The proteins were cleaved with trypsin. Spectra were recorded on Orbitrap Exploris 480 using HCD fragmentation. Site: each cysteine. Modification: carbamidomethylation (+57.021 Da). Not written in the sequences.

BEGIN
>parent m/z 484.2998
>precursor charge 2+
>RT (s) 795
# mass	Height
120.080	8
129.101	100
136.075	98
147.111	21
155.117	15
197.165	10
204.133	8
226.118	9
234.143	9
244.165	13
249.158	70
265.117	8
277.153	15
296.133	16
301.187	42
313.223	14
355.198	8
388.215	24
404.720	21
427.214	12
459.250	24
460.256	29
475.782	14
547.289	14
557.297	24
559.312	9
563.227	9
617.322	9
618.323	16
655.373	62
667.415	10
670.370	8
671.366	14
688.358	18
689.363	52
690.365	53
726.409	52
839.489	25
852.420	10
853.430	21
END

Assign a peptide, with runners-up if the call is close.
1) KLAPAVSPGK	secure, 99%

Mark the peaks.
y1 = 147.111, y2 = 204.133, y3 = 301.187, y4 = 388.215, y7 = 655.373, y8 = 726.409, y9 = 839.489, b3 = 313.223, b7 = 667.415, y1-H2O = 129.101, y8-NH3^2 = 355.198, precursor-NH3^2 = 475.782